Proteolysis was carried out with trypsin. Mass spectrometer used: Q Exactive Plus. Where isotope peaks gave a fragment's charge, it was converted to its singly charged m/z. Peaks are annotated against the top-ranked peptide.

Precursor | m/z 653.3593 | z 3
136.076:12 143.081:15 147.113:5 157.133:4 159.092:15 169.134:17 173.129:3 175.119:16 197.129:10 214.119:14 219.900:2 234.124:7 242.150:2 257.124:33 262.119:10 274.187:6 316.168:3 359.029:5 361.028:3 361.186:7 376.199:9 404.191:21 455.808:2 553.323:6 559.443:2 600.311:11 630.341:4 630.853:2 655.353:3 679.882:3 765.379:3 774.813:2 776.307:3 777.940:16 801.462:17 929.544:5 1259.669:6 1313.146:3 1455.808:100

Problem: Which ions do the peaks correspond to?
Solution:
y1 175.119
y7 801.462
y8 929.544
y11 1259.669
y11^2 630.341
y12^2 679.882
y13 1455.808
y14^2 777.940
b1 143.081
b2 257.124
b3 404.191
b5 600.311
a3 376.199
int VP-CO 169.134
int VP 197.129
int NF-CO 234.124
int NF 262.119
int NFV 361.186
int PVSGWK 655.353
imm(W) 159.092

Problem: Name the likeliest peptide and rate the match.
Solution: [+43.0058]-VNFVPVSGWKGDNLVKR [0.85]

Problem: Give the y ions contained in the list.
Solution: y1, y7, y8, y11, y12, y13 and y14.